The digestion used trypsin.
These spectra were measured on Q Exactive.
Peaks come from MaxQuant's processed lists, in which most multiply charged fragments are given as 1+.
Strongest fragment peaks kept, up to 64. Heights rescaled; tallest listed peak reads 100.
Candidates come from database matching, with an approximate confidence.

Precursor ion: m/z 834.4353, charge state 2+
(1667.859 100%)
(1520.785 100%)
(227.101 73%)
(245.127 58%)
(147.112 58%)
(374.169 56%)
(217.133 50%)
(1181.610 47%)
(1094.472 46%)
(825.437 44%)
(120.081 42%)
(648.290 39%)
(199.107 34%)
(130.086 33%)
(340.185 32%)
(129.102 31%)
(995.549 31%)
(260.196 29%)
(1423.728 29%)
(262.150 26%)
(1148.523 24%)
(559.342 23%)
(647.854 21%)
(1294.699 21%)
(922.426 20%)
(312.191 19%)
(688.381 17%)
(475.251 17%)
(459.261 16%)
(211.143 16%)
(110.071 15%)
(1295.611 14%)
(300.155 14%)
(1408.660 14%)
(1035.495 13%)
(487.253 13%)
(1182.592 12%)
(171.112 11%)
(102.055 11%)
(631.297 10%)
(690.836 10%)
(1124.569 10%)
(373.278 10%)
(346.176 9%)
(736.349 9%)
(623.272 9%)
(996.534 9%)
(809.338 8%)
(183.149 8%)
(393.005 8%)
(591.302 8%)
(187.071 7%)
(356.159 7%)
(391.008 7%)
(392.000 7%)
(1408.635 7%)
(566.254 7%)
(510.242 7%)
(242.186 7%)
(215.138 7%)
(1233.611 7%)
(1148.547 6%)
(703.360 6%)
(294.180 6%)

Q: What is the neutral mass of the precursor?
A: That works out to 1666.856 Da: (m/z − 1.00728) × 2.

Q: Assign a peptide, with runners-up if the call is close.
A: FPELGEGLHEGEIIK
Estimated probability: 99%

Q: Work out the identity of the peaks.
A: 147.112 -> y1, 260.196 -> y2, 373.278 -> y3, 559.342 -> y5, 688.381 -> y6, 825.437 -> y7, 995.549 -> y9, 1124.569 -> y10, 1181.610 -> y11, 591.302 -> y11++, 1294.699 -> y12, 647.854 -> y12++, 1423.728 -> y13, 1520.785 -> y14, 245.127 -> b2, 374.169 -> b3, 487.253 -> b4, 648.290 -> b12++, 1408.660 -> b13, 129.102 -> y1-H2O, 130.086 -> y1-NH3, 242.186 -> y2-H2O, 703.360 -> y13-H2O++, 356.159 -> b3-H2O, 1148.547 -> b11-H2O, 217.133 -> a2, 346.176 -> a3, 459.261 -> a4, 1667.859 -> precursor, 171.112 -> internal LG, 187.071 -> internal GE, 199.107 -> internal PE-CO, 227.101 -> internal PE, 300.155 -> internal ELG, 340.185 -> internal PEL, 102.055 -> immonium E, 110.071 -> immonium H, 120.081 -> immonium F